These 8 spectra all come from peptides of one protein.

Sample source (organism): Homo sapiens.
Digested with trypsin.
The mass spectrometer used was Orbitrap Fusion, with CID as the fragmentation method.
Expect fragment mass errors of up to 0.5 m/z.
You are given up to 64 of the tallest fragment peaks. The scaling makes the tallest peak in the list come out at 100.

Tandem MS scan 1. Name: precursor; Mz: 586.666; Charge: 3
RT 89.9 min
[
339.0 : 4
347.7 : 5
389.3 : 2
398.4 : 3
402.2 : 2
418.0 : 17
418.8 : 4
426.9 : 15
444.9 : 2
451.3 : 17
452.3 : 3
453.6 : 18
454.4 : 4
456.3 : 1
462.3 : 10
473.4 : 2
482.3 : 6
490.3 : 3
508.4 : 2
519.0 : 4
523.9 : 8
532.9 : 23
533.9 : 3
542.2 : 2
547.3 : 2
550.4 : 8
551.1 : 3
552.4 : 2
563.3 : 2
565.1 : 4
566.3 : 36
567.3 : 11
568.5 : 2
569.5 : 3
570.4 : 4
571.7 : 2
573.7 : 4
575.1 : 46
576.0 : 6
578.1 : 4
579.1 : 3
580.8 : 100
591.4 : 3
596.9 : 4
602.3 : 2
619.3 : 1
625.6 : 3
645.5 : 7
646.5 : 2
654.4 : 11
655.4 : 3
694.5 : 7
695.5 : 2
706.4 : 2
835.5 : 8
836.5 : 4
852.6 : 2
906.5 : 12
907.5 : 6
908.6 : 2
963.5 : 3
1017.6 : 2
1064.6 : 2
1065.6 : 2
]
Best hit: [TMTpro]-GQTPFAGTQDK[TMTpro] [99%]
Fragment matches:
[
339.0 : 4 (?)
347.7 : 5 (y3^2)
389.3 : 2 (?)
398.4 : 3 (?)
402.2 : 2 (?)
418.0 : 17 (y5-H2O^2 or b5^2)
418.8 : 4 (?)
426.9 : 15 (y5^2)
444.9 : 2 (?)
451.3 : 17 (y1)
452.3 : 3 (y1+i)
453.6 : 18 (?)
454.4 : 4 (?)
456.3 : 1 (?)
462.3 : 10 (a2 or y6^2)
473.4 : 2 (?)
482.3 : 6 (b7^2)
490.3 : 3 (b2)
508.4 : 2 (?)
519.0 : 4 (?)
523.9 : 8 (b8-H2O^2)
532.9 : 23 (b8^2)
533.9 : 3 (?)
542.2 : 2 (?)
547.3 : 2 (?)
550.4 : 8 (?)
551.1 : 3 (?)
552.4 : 2 (?)
563.3 : 2 (?)
565.1 : 4 (?)
566.3 : 36 (y2)
567.3 : 11 (y2+i)
568.5 : 2 (?)
569.5 : 3 (?)
570.4 : 4 (?)
571.7 : 2 (?)
573.7 : 4 (?)
575.1 : 46 (?)
576.0 : 6 (?)
578.1 : 4 (?)
579.1 : 3 (?)
580.8 : 100 (precursor-H2O^3)
591.4 : 3 (b3)
596.9 : 4 (b9^2)
602.3 : 2 (?)
619.3 : 1 (?)
625.6 : 3 (?)
645.5 : 7 (?)
646.5 : 2 (?)
654.4 : 11 (b10^2)
655.4 : 3 (?)
694.5 : 7 (y3)
695.5 : 2 (y3+i)
706.4 : 2 (?)
835.5 : 8 (b5)
836.5 : 4 (b5+i)
852.6 : 2 (y5)
906.5 : 12 (b6)
907.5 : 6 (b6+i)
908.6 : 2 (?)
963.5 : 3 (b7)
1017.6 : 2 (?)
1064.6 : 2 (b8)
1065.6 : 2 (?)
]

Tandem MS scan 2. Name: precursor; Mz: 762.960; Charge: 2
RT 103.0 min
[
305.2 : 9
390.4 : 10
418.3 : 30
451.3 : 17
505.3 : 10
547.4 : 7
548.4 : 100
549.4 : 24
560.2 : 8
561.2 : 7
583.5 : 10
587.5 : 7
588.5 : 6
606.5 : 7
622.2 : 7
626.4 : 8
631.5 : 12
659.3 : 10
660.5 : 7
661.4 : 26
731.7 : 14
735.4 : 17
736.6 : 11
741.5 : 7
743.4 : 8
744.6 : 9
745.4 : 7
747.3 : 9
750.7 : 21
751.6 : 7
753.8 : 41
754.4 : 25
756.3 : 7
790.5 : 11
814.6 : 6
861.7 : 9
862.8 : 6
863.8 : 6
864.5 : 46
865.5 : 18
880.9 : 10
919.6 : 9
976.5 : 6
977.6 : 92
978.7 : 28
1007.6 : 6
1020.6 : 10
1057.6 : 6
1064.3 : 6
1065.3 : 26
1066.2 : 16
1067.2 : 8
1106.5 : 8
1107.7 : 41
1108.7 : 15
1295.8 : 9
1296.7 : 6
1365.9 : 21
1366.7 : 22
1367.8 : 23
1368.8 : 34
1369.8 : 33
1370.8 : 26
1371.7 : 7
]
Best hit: [TMTpro]-ISTEELPK[TMTpro] [99%]
Fragment matches:
[
305.2 : 9 (?)
390.4 : 10 (a1)
418.3 : 30 (b1)
451.3 : 17 (y1)
505.3 : 10 (b2)
547.4 : 7 (?)
548.4 : 100 (y2)
549.4 : 24 (y2+i)
560.2 : 8 (?)
561.2 : 7 (?)
583.5 : 10 (?)
587.5 : 7 (?)
588.5 : 6 (?)
606.5 : 7 (b3)
622.2 : 7 (?)
626.4 : 8 (?)
631.5 : 12 (?)
659.3 : 10 (?)
660.5 : 7 (?)
661.4 : 26 (y3)
731.7 : 14 (?)
735.4 : 17 (b4)
736.6 : 11 (?)
741.5 : 7 (?)
743.4 : 8 (?)
744.6 : 9 (?)
745.4 : 7 (?)
747.3 : 9 (?)
750.7 : 21 (?)
751.6 : 7 (?)
753.8 : 41 (precursor-H2O^2)
754.4 : 25 (?)
756.3 : 7 (?)
790.5 : 11 (y4)
814.6 : 6 (?)
861.7 : 9 (?)
862.8 : 6 (?)
863.8 : 6 (?)
864.5 : 46 (b5)
865.5 : 18 (b5+i)
880.9 : 10 (?)
919.6 : 9 (y5)
976.5 : 6 (?)
977.6 : 92 (b6)
978.7 : 28 (b6+i)
1007.6 : 6 (?)
1020.6 : 10 (y6)
1057.6 : 6 (b7-NH3)
1064.3 : 6 (?)
1065.3 : 26 (?)
1066.2 : 16 (?)
1067.2 : 8 (?)
1106.5 : 8 (?)
1107.7 : 41 (y7)
1108.7 : 15 (y7+i)
1295.8 : 9 (?)
1296.7 : 6 (?)
1365.9 : 21 (?)
1366.7 : 22 (?)
1367.8 : 23 (?)
1368.8 : 34 (?)
1369.8 : 33 (?)
1370.8 : 26 (?)
1371.7 : 7 (?)
]

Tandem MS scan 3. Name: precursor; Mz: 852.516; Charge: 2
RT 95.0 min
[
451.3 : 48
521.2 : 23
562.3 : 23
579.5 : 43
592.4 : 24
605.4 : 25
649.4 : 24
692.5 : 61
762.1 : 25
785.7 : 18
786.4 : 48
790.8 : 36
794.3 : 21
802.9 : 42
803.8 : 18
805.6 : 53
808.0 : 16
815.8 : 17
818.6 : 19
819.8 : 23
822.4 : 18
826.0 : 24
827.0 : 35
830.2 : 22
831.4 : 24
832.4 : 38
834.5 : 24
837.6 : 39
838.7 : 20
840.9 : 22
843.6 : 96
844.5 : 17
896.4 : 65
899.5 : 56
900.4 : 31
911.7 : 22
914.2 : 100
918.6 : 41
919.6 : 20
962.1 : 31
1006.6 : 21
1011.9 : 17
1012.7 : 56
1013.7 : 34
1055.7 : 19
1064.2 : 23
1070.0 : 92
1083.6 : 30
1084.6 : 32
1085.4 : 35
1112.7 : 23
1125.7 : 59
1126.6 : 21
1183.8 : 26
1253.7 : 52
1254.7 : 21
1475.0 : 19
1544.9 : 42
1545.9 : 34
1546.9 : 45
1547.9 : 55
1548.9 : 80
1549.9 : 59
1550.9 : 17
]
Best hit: [TMTpro]-SEAGHLLLQK[TMTpro] [99%]
Fragment matches:
[
451.3 : 48 (y1)
521.2 : 23 (b2)
562.3 : 23 (y2-NH3)
579.5 : 43 (y2)
592.4 : 24 (b3)
605.4 : 25 (?)
649.4 : 24 (b4)
692.5 : 61 (y3)
762.1 : 25 (?)
785.7 : 18 (?)
786.4 : 48 (b5)
790.8 : 36 (?)
794.3 : 21 (?)
802.9 : 42 (?)
803.8 : 18 (?)
805.6 : 53 (y4)
808.0 : 16 (?)
815.8 : 17 (?)
818.6 : 19 (?)
819.8 : 23 (?)
822.4 : 18 (?)
826.0 : 24 (?)
827.0 : 35 (?)
830.2 : 22 (?)
831.4 : 24 (?)
832.4 : 38 (?)
834.5 : 24 (?)
837.6 : 39 (?)
838.7 : 20 (?)
840.9 : 22 (?)
843.6 : 96 (precursor-H2O^2)
844.5 : 17 (?)
896.4 : 65 (?)
899.5 : 56 (b6)
900.4 : 31 (b6+i)
911.7 : 22 (?)
914.2 : 100 (?)
918.6 : 41 (y5)
919.6 : 20 (y5+i)
962.1 : 31 (?)
1006.6 : 21 (?)
1011.9 : 17 (?)
1012.7 : 56 (b7)
1013.7 : 34 (b7+i)
1055.7 : 19 (y6)
1064.2 : 23 (?)
1070.0 : 92 (?)
1083.6 : 30 (?)
1084.6 : 32 (?)
1085.4 : 35 (?)
1112.7 : 23 (y7)
1125.7 : 59 (b8)
1126.6 : 21 (b8+i)
1183.8 : 26 (y8)
1253.7 : 52 (b9)
1254.7 : 21 (b9+i)
1475.0 : 19 (?)
1544.9 : 42 (?)
1545.9 : 34 (?)
1546.9 : 45 (?)
1547.9 : 55 (?)
1548.9 : 80 (?)
1549.9 : 59 (?)
1550.9 : 17 (?)
]

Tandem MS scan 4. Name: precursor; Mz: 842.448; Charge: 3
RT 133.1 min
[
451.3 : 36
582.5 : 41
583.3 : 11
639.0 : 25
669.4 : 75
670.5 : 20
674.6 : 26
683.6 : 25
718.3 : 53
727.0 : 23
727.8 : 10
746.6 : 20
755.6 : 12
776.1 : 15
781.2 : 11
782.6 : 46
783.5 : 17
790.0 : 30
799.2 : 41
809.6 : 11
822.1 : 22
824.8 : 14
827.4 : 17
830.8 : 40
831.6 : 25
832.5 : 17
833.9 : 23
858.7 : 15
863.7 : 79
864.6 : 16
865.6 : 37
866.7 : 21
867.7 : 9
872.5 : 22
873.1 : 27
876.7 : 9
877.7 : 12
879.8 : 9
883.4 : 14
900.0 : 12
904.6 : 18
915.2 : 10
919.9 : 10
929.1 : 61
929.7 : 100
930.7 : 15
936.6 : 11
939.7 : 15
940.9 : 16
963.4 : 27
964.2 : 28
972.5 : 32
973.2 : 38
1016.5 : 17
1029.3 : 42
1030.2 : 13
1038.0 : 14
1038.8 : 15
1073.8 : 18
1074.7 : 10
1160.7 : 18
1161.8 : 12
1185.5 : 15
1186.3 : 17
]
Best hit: [TMTpro]-LYHFPC[Carbamidomethyl]ATASGSFLSMK[TMTpro] [99%]
Fragment matches:
[
451.3 : 36 (y1)
582.5 : 41 (y2)
583.3 : 11 (y2+i)
639.0 : 25 (?)
669.4 : 75 (y3)
670.5 : 20 (y3+i)
674.6 : 26 (?)
683.6 : 25 (b9^2)
718.3 : 53 (b3)
727.0 : 23 (b10^2)
727.8 : 10 (?)
746.6 : 20 (b11-H2O^2)
755.6 : 12 (b11^2)
776.1 : 15 (?)
781.2 : 11 (?)
782.6 : 46 (y4)
783.5 : 17 (y4+i)
790.0 : 30 (b12-H2O^2)
799.2 : 41 (b12^2)
809.6 : 11 (?)
822.1 : 22 (?)
824.8 : 14 (?)
827.4 : 17 (?)
830.8 : 40 (y13^2)
831.6 : 25 (?)
832.5 : 17 (?)
833.9 : 23 (?)
858.7 : 15 (?)
863.7 : 79 (b13-H2O^2)
864.6 : 16 (?)
865.6 : 37 (b4)
866.7 : 21 (b4+i)
867.7 : 9 (?)
872.5 : 22 (b13^2)
873.1 : 27 (?)
876.7 : 9 (?)
877.7 : 12 (?)
879.8 : 9 (?)
883.4 : 14 (?)
900.0 : 12 (?)
904.6 : 18 (y14^2)
915.2 : 10 (?)
919.9 : 10 (?)
929.1 : 61 (b14^2)
929.7 : 100 (y5)
930.7 : 15 (y5+i)
936.6 : 11 (?)
939.7 : 15 (?)
940.9 : 16 (?)
963.4 : 27 (?)
964.2 : 28 (?)
972.5 : 32 (b15^2)
973.2 : 38 (y15^2)
1016.5 : 17 (y6)
1029.3 : 42 (?)
1030.2 : 13 (?)
1038.0 : 14 (?)
1038.8 : 15 (?)
1073.8 : 18 (y7)
1074.7 : 10 (y7+i)
1160.7 : 18 (y8)
1161.8 : 12 (y8+i)
1185.5 : 15 (?)
1186.3 : 17 (?)
]

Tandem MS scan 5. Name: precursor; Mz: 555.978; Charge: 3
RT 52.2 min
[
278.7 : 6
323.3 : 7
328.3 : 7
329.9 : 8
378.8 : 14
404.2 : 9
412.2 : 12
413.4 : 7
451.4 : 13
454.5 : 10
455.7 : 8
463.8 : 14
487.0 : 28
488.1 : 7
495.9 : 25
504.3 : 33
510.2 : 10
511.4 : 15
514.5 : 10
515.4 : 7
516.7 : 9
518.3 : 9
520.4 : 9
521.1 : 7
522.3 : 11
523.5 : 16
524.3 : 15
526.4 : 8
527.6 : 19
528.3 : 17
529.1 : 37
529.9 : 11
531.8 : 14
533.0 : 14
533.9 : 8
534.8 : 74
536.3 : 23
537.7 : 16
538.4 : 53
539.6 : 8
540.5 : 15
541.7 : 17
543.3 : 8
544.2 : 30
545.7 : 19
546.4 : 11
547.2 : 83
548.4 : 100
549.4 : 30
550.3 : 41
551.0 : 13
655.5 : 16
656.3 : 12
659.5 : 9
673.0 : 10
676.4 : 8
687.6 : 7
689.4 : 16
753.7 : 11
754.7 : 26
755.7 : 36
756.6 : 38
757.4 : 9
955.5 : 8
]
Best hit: [TMTpro]-GGHVTSM[Oxidation]QPK[TMTpro] [99%]
Fragment matches:
[
278.7 : 6 (b3^2)
323.3 : 7 (?)
328.3 : 7 (b4^2)
329.9 : 8 (?)
378.8 : 14 (b5^2)
404.2 : 9 (?)
412.2 : 12 (?)
413.4 : 7 (?)
451.4 : 13 (y1)
454.5 : 10 (?)
455.7 : 8 (?)
463.8 : 14 (?)
487.0 : 28 (b7-H2O^2)
488.1 : 7 (?)
495.9 : 25 (b7^2)
504.3 : 33 (?)
510.2 : 10 (?)
511.4 : 15 (?)
514.5 : 10 (?)
515.4 : 7 (?)
516.7 : 9 (?)
518.3 : 9 (?)
520.4 : 9 (?)
521.1 : 7 (?)
522.3 : 11 (?)
523.5 : 16 (?)
524.3 : 15 (?)
526.4 : 8 (?)
527.6 : 19 (?)
528.3 : 17 (?)
529.1 : 37 (?)
529.9 : 11 (?)
531.8 : 14 (?)
533.0 : 14 (?)
533.9 : 8 (?)
534.8 : 74 (?)
536.3 : 23 (?)
537.7 : 16 (?)
538.4 : 53 (b3-H2O)
539.6 : 8 (b3-H2O+i)
540.5 : 15 (?)
541.7 : 17 (?)
543.3 : 8 (?)
544.2 : 30 (?)
545.7 : 19 (?)
546.4 : 11 (?)
547.2 : 83 (?)
548.4 : 100 (y2)
549.4 : 30 (y2+i)
550.3 : 41 (precursor-H2O^3)
551.0 : 13 (?)
655.5 : 16 (b4)
656.3 : 12 (?)
659.5 : 9 (?)
673.0 : 10 (?)
676.4 : 8 (y3)
687.6 : 7 (?)
689.4 : 16 (?)
753.7 : 11 (?)
754.7 : 26 (?)
755.7 : 36 (?)
756.6 : 38 (b5)
757.4 : 9 (b5+i)
955.5 : 8 (?)
]

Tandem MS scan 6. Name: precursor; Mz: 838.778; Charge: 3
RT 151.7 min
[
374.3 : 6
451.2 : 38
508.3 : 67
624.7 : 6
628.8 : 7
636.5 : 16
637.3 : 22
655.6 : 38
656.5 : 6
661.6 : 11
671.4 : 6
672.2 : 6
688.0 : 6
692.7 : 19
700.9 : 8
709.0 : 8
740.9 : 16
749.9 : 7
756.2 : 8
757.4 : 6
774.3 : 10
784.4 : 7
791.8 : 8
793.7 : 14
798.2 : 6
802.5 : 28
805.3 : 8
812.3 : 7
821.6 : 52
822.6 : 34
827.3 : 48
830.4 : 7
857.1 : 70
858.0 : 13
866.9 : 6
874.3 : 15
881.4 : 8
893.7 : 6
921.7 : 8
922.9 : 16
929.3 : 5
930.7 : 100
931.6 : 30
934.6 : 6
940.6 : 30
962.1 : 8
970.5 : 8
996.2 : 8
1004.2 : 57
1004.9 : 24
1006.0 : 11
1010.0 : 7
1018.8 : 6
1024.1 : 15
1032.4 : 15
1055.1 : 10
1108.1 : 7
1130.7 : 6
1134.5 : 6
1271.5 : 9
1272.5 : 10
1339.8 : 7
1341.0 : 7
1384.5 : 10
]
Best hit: [TMTpro]-LEDMFPAYLQEAFFGK[TMTpro] [99%]
Fragment matches:
[
374.3 : 6 (?)
451.2 : 38 (y1)
508.3 : 67 (y2)
624.7 : 6 (?)
628.8 : 7 (?)
636.5 : 16 (b8^2)
637.3 : 22 (y3-H2O)
655.6 : 38 (y3)
656.5 : 6 (y3+i)
661.6 : 11 (?)
671.4 : 6 (?)
672.2 : 6 (?)
688.0 : 6 (?)
692.7 : 19 (?)
700.9 : 8 (?)
709.0 : 8 (?)
740.9 : 16 (?)
749.9 : 7 (?)
756.2 : 8 (?)
757.4 : 6 (?)
774.3 : 10 (?)
784.4 : 7 (?)
791.8 : 8 (?)
793.7 : 14 (b4)
798.2 : 6 (?)
802.5 : 28 (y4)
805.3 : 8 (?)
812.3 : 7 (?)
821.6 : 52 (b11^2)
822.6 : 34 (?)
827.3 : 48 (?)
830.4 : 7 (?)
857.1 : 70 (b12^2)
858.0 : 13 (?)
866.9 : 6 (?)
874.3 : 15 (?)
881.4 : 8 (?)
893.7 : 6 (?)
921.7 : 8 (b13-H2O^2)
922.9 : 16 (?)
929.3 : 5 (?)
930.7 : 100 (b13^2)
931.6 : 30 (?)
934.6 : 6 (?)
940.6 : 30 (b5)
962.1 : 8 (?)
970.5 : 8 (?)
996.2 : 8 (?)
1004.2 : 57 (b14^2)
1004.9 : 24 (?)
1006.0 : 11 (?)
1010.0 : 7 (?)
1018.8 : 6 (?)
1024.1 : 15 (?)
1032.4 : 15 (?)
1055.1 : 10 (?)
1108.1 : 7 (?)
1130.7 : 6 (y7)
1134.5 : 6 (?)
1271.5 : 9 (b8)
1272.5 : 10 (?)
1339.8 : 7 (?)
1341.0 : 7 (?)
1384.5 : 10 (b9)
]

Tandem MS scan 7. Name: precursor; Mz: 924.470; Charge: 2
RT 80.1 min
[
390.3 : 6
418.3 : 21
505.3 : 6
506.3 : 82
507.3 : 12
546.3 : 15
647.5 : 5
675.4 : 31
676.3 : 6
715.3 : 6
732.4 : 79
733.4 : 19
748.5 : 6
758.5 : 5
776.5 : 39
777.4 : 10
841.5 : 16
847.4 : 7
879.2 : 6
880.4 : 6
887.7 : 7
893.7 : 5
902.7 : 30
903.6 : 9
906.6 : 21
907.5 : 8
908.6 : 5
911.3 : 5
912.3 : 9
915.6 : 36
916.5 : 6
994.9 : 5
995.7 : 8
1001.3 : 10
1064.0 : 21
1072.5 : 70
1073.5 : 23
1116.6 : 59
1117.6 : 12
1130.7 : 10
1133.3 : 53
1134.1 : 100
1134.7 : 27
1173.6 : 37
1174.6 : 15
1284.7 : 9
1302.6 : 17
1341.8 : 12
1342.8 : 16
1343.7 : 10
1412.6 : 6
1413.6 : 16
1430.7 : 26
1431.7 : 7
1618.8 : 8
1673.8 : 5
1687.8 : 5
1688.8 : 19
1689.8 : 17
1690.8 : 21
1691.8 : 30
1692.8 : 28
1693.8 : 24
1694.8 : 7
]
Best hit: [TMTpro]-LQETPQDC[Carbamidomethyl]SGGPVR [99%]
Fragment matches:
[
390.3 : 6 (a1)
418.3 : 21 (b1)
505.3 : 6 (?)
506.3 : 82 (?)
507.3 : 12 (?)
546.3 : 15 (b2)
647.5 : 5 (a3)
675.4 : 31 (b3)
676.3 : 6 (b3+i)
715.3 : 6 (y7-NH3)
732.4 : 79 (y7)
733.4 : 19 (y7+i)
748.5 : 6 (a4)
758.5 : 5 (b4-H2O)
776.5 : 39 (b4)
777.4 : 10 (b4+i)
841.5 : 16 (?)
847.4 : 7 (y8)
879.2 : 6 (?)
880.4 : 6 (?)
887.7 : 7 (?)
893.7 : 5 (?)
902.7 : 30 (?)
903.6 : 9 (?)
906.6 : 21 (?)
907.5 : 8 (?)
908.6 : 5 (?)
911.3 : 5 (?)
912.3 : 9 (?)
915.6 : 36 (precursor-H2O^2)
916.5 : 6 (?)
994.9 : 5 (?)
995.7 : 8 (?)
1001.3 : 10 (?)
1064.0 : 21 (?)
1072.5 : 70 (y10)
1073.5 : 23 (y10+i)
1116.6 : 59 (b7)
1117.6 : 12 (b7+i)
1130.7 : 10 (?)
1133.3 : 53 (?)
1134.1 : 100 (?)
1134.7 : 27 (?)
1173.6 : 37 (y11)
1174.6 : 15 (y11+i)
1284.7 : 9 (y12-H2O)
1302.6 : 17 (y12)
1341.8 : 12 (?)
1342.8 : 16 (?)
1343.7 : 10 (?)
1412.6 : 6 (y13-H2O)
1413.6 : 16 (y13-NH3)
1430.7 : 26 (y13)
1431.7 : 7 (y13+i)
1618.8 : 8 (?)
1673.8 : 5 (b13)
1687.8 : 5 (?)
1688.8 : 19 (?)
1689.8 : 17 (?)
1690.8 : 21 (?)
1691.8 : 30 (?)
1692.8 : 28 (?)
1693.8 : 24 (?)
1694.8 : 7 (?)
]

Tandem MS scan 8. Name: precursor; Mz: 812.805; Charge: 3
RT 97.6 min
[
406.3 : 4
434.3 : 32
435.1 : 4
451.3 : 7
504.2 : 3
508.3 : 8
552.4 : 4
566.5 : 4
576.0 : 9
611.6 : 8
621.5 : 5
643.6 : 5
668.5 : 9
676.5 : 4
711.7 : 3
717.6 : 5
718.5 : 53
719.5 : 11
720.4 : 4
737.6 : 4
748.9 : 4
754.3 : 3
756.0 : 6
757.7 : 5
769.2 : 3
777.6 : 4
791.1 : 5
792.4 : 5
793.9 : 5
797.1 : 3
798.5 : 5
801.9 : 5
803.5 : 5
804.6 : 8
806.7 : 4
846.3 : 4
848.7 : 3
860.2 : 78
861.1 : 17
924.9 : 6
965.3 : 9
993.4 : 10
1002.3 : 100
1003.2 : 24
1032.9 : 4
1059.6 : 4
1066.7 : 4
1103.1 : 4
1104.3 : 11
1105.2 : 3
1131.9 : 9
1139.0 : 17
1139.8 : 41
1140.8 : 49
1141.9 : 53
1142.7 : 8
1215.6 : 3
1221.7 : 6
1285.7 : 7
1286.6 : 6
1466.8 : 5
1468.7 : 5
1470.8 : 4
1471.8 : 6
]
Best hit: [TMTpro]-EPGPLQC[Carbamidomethyl]EAK[TMTpro]PLGK[TMTpro] [99%]
Fragment matches:
[
406.3 : 4 (a1)
434.3 : 32 (b1)
435.1 : 4 (b1+i)
451.3 : 7 (y1)
504.2 : 3 (?)
508.3 : 8 (y2)
552.4 : 4 (?)
566.5 : 4 (?)
576.0 : 9 (y5^2)
611.6 : 8 (y6^2)
621.5 : 5 (y3)
643.6 : 5 (?)
668.5 : 9 (y13^3)
676.5 : 4 (?)
711.7 : 3 (?)
717.6 : 5 (?)
718.5 : 53 (y4)
719.5 : 11 (y4+i)
720.4 : 4 (?)
737.6 : 4 (?)
748.9 : 4 (?)
754.3 : 3 (?)
756.0 : 6 (y8^2)
757.7 : 5 (?)
769.2 : 3 (?)
777.6 : 4 (?)
791.1 : 5 (?)
792.4 : 5 (?)
793.9 : 5 (?)
797.1 : 3 (?)
798.5 : 5 (b5)
801.9 : 5 (?)
803.5 : 5 (?)
804.6 : 8 (?)
806.7 : 4 (?)
846.3 : 4 (?)
848.7 : 3 (?)
860.2 : 78 (b10^2)
861.1 : 17 (?)
924.9 : 6 (?)
965.3 : 9 (b12^2)
993.4 : 10 (b13^2 or y13-H2O^2)
1002.3 : 100 (y13^2)
1003.2 : 24 (?)
1032.9 : 4 (?)
1059.6 : 4 (?)
1066.7 : 4 (?)
1103.1 : 4 (?)
1104.3 : 11 (?)
1105.2 : 3 (?)
1131.9 : 9 (?)
1139.0 : 17 (?)
1139.8 : 41 (?)
1140.8 : 49 (?)
1141.9 : 53 (?)
1142.7 : 8 (?)
1215.6 : 3 (b8)
1221.7 : 6 (?)
1285.7 : 7 (?)
1286.6 : 6 (?)
1466.8 : 5 (?)
1468.7 : 5 (?)
1470.8 : 4 (?)
1471.8 : 6 (?)
]

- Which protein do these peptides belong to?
  Histone-lysine N-methyltransferase 2D (KMT2D, O14686).